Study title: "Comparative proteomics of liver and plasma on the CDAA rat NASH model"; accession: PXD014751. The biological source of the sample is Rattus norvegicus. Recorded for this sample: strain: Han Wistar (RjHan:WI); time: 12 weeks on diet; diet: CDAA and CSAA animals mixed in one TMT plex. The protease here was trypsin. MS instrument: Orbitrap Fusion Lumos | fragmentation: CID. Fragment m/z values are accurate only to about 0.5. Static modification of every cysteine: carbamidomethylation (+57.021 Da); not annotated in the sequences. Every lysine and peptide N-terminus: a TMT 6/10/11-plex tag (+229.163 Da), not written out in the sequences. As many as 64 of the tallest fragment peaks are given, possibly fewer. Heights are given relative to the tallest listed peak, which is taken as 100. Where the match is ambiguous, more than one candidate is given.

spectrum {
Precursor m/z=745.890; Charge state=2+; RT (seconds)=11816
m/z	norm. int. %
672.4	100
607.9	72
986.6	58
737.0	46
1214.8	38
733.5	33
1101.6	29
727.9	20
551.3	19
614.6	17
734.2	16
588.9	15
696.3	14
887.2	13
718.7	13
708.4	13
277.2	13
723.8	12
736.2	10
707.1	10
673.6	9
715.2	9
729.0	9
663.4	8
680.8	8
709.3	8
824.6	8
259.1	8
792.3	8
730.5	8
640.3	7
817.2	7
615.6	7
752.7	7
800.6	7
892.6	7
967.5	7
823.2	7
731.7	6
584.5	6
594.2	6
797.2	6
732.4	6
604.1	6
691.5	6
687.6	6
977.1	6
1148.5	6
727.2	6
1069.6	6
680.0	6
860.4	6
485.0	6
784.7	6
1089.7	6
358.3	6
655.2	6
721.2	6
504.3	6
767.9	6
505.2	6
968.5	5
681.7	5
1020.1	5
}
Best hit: ILGADTSVDLEE
Certainty: very high, 99%
Lower-ranked matches: nothing close
Mods: only the fixed ones; Chemical formula: C61[13C]4H108N13[15N]O25; Monoisotopic mass: 1489.7715 Da; Matched intensity: 27%; Cleavages seen: 8 of 11; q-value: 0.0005; Specificity: one end was not made by the enzyme; Order not shown by the fragments: L2-A4
Interpreted peaks:
mz,ion
259.1,y(2)-H2O
277.2,y(2)
584.5,b(4)
604.1,y(5)
691.5,y(6)
737.0,prec-H2O 2+
792.3,y(7)
800.6,b(6)
986.6,b(8)
1101.6,b(9)
1148.5,y(11)
1214.8,b(10)